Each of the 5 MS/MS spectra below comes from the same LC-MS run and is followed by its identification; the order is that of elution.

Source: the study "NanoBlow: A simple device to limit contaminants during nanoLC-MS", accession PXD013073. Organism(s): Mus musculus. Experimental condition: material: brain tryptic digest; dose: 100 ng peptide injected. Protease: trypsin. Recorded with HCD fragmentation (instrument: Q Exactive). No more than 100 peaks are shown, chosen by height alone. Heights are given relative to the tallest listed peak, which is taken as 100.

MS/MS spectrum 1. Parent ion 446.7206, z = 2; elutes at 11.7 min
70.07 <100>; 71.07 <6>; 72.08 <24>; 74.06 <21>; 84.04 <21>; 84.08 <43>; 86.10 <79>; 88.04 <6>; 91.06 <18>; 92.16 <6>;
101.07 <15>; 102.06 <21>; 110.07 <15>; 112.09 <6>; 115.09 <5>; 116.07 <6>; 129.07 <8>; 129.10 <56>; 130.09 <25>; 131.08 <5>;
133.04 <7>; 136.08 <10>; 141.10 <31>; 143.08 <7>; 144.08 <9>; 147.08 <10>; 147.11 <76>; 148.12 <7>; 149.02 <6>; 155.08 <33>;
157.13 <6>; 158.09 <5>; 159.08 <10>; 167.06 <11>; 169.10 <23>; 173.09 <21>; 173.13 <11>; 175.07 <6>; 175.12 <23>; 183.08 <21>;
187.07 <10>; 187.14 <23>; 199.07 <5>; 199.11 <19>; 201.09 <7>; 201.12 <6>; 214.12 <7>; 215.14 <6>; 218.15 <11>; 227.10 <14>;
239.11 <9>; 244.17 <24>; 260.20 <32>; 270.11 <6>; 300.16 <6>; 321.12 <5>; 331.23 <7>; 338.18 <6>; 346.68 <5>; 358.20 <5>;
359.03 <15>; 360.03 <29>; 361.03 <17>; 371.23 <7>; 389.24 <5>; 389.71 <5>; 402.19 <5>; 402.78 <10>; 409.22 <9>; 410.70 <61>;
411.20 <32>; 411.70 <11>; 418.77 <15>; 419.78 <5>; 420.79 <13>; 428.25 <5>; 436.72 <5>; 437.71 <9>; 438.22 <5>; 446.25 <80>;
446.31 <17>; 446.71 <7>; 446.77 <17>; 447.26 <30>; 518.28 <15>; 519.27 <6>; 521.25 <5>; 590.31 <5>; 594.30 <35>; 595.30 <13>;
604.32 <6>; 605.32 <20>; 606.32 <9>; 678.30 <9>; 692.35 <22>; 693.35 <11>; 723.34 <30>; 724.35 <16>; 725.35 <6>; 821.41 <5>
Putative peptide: EASSEELK
Certainty: near certain
Chemical formula: C36H61N9O17 | Monoisotopic mass: 891.4185 Da | Mass error: +9.1 ppm | Precursor neutral mass: 891.427 Da
Peak annotations:
imm(L/I) 86.10
y1 147.11
y1-H2O 129.10
imm(K-NH3) 84.08
y2 260.20
y1-NH3 130.09
y6 692.35
b2-H2O 183.08
a1 102.06
imm(E-H2O) 84.04
a2 173.09
y5 605.32
y4 518.28
y6 isotope 693.35
precursor-H2O++ 437.71
y5 isotope 606.32
y3-H2O 371.23
b2 201.09
y1 isotope 148.12
precursor++ 446.71
b3-H2O 270.11
precursor-H2O++ isotope 438.22
y6++ 346.68
y3 389.24

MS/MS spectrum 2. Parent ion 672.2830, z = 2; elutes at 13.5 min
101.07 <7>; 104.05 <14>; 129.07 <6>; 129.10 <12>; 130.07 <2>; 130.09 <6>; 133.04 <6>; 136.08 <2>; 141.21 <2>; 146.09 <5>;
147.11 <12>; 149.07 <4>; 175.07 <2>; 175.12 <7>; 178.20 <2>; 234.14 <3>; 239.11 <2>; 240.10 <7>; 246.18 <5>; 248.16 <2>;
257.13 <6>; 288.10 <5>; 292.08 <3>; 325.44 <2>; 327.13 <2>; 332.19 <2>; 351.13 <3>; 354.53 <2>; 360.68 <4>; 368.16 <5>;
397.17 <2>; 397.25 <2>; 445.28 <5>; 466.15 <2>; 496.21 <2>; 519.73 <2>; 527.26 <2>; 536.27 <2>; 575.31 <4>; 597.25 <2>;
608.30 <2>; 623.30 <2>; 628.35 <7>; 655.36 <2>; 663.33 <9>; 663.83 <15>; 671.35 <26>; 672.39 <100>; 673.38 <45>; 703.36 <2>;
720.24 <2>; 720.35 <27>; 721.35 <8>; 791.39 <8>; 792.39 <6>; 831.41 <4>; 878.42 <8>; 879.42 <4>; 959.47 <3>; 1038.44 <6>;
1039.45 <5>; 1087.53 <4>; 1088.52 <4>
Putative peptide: SSMC(cam)SAPSSSGSAK
Certainty: near certain
Chemical formula: C50H86N16O23S2 | Monoisotopic mass: 1342.5493 Da | Mass error: +1.6 ppm | Precursor neutral mass: 1342.551 Da
Peak annotations:
y8 720.35
imm(M) 104.05
y1-H2O 129.10
y1 147.11
y10 878.42
y8 isotope 721.35
y9 791.39
y11 1038.44
imm(C(cam)) 133.04
y1-NH3 130.09
y9 isotope 792.39
y11 isotope 1039.45
b3-H2O 288.10
y10 isotope 879.42
y8++ 360.68
b2 175.07
b4 466.15
y7 623.30
y11++ 519.73
y6 536.27

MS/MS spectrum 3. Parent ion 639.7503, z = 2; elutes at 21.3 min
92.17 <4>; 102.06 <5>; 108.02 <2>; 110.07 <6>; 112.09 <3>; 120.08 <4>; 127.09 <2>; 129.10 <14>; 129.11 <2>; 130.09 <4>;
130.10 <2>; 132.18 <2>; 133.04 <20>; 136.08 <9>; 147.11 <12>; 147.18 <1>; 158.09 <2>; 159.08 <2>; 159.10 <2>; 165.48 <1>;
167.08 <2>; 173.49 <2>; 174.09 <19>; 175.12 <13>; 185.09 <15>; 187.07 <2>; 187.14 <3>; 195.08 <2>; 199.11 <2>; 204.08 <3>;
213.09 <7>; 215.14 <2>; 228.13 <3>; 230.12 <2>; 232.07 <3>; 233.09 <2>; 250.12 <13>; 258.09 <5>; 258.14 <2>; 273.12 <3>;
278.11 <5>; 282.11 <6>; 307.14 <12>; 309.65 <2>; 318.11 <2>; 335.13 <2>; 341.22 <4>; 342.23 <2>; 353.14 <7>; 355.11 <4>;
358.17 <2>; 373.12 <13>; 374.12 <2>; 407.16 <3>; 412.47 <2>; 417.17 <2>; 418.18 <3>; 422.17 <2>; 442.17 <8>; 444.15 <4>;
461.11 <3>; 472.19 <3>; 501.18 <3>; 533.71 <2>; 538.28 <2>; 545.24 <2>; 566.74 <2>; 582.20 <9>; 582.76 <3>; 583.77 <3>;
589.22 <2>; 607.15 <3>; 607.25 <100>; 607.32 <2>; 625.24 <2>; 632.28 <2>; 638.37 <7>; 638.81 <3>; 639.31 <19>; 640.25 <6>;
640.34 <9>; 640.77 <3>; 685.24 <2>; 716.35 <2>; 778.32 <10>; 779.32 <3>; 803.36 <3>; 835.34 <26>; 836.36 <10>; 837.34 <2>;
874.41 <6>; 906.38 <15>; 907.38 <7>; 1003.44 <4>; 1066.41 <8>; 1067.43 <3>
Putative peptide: DPC(cam)AGPVC(cam)DC(cam)K
Certainty: near certain
Chemical formula: C49H79N15O19S3 | Monoisotopic mass: 1277.4839 Da | Mass error: +1.7 ppm | Precursor neutral mass: 1277.486 Da
Peak annotations:
y7 835.34
imm(C(cam)) 133.04
a2 185.09
y8 906.38
y1-H2O 129.10
b3 373.12
y1 147.11
y2 307.14
y7 isotope 836.36
y6 778.32
y4 582.20
y9 1066.41
y8 isotope 907.38
b2 213.09
b4 444.15
y1-NH3 130.09
b3-H2O 355.11
y7++ 418.18
b5 501.18
y6 isotope 779.32
internal-PVC(cam)D 472.19
y3 422.17
y9++ 533.71
b3 isotope 374.12
b2-H2O 195.08

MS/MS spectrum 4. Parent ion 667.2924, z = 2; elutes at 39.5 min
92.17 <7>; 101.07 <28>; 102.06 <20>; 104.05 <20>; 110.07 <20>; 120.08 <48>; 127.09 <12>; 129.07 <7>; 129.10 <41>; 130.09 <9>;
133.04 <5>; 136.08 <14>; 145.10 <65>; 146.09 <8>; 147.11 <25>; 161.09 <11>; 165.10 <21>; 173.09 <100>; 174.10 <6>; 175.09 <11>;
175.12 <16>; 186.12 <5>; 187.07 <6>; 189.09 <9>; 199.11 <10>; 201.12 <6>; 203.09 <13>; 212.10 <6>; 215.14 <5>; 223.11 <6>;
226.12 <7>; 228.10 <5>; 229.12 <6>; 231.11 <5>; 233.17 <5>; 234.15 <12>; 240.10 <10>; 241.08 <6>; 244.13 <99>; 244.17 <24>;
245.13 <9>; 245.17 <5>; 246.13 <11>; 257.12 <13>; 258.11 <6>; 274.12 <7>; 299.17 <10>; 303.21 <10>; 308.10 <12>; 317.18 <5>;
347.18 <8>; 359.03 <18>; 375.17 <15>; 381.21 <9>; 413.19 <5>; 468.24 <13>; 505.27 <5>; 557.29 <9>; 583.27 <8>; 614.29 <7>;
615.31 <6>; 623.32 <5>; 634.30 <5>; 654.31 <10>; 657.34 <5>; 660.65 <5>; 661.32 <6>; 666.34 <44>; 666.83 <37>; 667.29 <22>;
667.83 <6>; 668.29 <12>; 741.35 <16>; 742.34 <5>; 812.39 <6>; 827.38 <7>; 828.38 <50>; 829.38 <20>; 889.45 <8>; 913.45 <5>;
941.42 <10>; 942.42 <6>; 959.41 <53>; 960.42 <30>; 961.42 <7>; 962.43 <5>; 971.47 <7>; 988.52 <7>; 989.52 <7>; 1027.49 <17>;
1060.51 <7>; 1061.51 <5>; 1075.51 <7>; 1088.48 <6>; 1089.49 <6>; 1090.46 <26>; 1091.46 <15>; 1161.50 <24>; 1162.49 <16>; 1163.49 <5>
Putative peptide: TAAMMSSADSFSK
Certainty: near certain
Chemical formula: C54H88N14O21S2 | Monoisotopic mass: 1332.5690 Da | Mass error: +0.9 ppm | Precursor neutral mass: 1332.570 Da
Peak annotations:
b2 173.09
b3 244.13
a2 145.10
y9 959.41
y8 828.38
imm(F) 120.08
y1-H2O 129.10
y9 isotope 960.42
y10 1090.46
y1 147.11
y11 1161.50
imm(M) 104.05
y8 isotope 829.38
y11 isotope 1162.49
y7 741.35
b4 375.17
y10 isotope 1091.46
y4 468.24
internal-AM 203.09
y2 234.15
internal-AM-CO 175.09
y6 654.31
b3 isotope 245.13
y1-NH3 130.09
y3 381.21
a4 347.18
y5 583.27
y9 2nd isotope 961.42
internal-AAM 274.12
b3-H2O 226.12
b2 isotope 174.10
internal-AD 187.07
y11 2nd isotope 1163.49
y7 isotope 742.34

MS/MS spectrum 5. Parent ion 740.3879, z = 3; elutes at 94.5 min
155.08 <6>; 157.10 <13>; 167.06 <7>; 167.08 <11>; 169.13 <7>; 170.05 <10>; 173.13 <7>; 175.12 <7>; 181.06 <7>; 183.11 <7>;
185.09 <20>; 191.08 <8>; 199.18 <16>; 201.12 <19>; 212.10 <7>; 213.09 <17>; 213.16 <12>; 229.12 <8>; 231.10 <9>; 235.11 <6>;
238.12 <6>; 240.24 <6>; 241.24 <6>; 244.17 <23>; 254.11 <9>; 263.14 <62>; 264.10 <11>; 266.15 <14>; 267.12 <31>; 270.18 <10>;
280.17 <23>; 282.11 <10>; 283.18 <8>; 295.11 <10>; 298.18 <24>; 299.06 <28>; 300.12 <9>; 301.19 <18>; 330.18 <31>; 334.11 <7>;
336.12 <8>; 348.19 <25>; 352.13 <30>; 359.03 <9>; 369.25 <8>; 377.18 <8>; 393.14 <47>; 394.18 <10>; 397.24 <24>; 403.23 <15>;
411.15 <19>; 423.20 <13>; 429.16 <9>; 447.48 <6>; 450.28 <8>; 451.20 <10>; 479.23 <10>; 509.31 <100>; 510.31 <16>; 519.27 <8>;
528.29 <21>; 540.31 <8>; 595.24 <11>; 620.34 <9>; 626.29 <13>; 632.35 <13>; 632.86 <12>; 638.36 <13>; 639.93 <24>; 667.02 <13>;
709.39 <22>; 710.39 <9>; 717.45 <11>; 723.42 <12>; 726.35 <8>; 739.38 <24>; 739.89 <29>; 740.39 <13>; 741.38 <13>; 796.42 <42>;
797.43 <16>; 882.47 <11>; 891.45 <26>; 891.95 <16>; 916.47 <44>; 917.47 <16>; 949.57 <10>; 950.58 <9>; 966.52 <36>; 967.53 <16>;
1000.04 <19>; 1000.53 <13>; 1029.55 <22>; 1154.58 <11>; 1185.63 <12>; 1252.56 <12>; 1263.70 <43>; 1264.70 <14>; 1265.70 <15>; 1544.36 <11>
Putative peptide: (pyro)-QSTEPSIVMPSIGLSAEPPAPK
Certainty: very likely
Chemical formula: C98H159N23O33S | Monoisotopic mass: 2218.1191 Da | Mass error: +10.2 ppm | Precursor neutral mass: 2218.142 Da
Peak annotations:
y5 509.31
y13 1263.70
y8 796.42
y10 966.52
internal-PSIV 397.24
y3-NH3 298.18
y2 244.17
y7 709.39
internal-PSIVM 528.29
b4-H2O 411.15
y5 isotope 510.31
y10 isotope 967.53
y8 isotope 797.43
y13 2nd isotope 1265.70
internal-PPA 266.15
y13 isotope 1264.70
y13++ 632.35
y6 638.36
y13++ isotope 632.86
b6-H2O 595.24
b3-H2O 282.11
y6-H2O 620.34
b3 300.12
b4 429.16
y7 isotope 710.39
y11++ 540.31
b2-H2O 181.06